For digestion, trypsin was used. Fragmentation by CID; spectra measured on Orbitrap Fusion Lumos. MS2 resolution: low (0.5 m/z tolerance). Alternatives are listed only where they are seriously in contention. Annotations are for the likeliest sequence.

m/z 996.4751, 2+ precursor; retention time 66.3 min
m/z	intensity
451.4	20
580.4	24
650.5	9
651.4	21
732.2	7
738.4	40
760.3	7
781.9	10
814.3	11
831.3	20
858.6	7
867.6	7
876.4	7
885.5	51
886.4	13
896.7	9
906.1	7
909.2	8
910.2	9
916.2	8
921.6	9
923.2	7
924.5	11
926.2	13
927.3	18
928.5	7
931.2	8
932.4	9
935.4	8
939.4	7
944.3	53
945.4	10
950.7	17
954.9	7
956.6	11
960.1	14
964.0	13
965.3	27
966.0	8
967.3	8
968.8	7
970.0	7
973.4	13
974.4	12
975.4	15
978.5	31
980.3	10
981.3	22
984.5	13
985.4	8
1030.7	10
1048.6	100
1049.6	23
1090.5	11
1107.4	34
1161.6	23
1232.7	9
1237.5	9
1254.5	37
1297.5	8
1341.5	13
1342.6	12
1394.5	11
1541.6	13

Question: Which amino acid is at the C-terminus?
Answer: Residue: lysine (K).

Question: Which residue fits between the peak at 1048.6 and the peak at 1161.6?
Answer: They sit 113.0 apart, and that matches leucine or isoleucine (L/I) (residue mass 113.1).

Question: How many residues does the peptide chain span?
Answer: Length: 14 residues.

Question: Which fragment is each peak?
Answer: 1048.6 (y6) | 944.3 (b8) | 885.5 (y5) | 738.4 (y4) | 1254.5 (b10) | 1107.4 (b9) | 580.4 (y2) | 1161.6 (y7) | 1049.6 (y6 isotope) | 651.4 (y3) | 451.4 (y1) | 831.3 (b7) | 927.3 (b8-17) | 1541.6 (b13) | 1341.5 (b11) | 886.4 (y5 isotope) | 1342.6 (b11 isotope) | 1394.5 (b12-18) | 1090.5 (b9-17) | 814.3 (b7-17) | 945.4 (b8 isotope) | 1232.7 (y8) | 1237.5 (b10-17) | 732.2 (a6) | 928.5 (b8-17 isotope) | 939.4 (y13(2+)) | 867.6 (y5-18) | 760.3 (b6)

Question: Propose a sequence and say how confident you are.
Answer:
1) NEEEEEAIYFSAEK[TMTpro] | very high

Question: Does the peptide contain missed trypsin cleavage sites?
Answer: No, none.